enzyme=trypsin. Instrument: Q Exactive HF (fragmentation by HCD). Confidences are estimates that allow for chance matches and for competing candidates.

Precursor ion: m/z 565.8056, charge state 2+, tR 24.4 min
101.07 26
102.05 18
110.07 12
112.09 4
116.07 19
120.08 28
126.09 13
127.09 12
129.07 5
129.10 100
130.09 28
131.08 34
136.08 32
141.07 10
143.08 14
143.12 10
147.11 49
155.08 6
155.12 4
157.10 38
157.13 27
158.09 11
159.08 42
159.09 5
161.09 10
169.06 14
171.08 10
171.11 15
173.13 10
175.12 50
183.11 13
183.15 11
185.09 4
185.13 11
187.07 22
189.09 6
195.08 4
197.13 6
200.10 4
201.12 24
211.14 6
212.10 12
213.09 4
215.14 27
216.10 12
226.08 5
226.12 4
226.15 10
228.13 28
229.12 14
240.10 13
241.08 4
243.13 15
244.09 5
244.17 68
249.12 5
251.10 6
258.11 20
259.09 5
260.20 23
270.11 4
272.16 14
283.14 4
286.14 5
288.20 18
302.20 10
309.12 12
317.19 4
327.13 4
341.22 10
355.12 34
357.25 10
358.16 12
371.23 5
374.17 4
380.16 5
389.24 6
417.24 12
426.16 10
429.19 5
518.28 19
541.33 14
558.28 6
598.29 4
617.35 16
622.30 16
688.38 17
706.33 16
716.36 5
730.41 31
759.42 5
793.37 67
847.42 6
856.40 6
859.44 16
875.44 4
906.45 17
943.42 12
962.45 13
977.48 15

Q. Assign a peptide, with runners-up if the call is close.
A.
  SALEGTSQLPK	confident

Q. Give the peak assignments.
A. 129.10 -> y1-H2O, 244.17 -> y2, 147.11 -> y1, 159.08 -> b2, 131.08 -> a2, 730.41 -> y7, 130.09 -> y1-NH3, 101.07 -> Imm-Q, 102.05 -> Imm-E, 859.44 -> y8, 272.16 -> b3, 141.07 -> b2-H2O, 357.25 -> y3, 226.15 -> y2-H2O
Another precursor seems to contribute: EGADAAVEEIK, charge 2, m/z 566.28; its peaks: 187.07 -> b2, 258.11 -> b3, 260.20 -> y2, 389.24 -> y3, 518.28 -> y4, 617.35 -> y5, 688.38 -> y6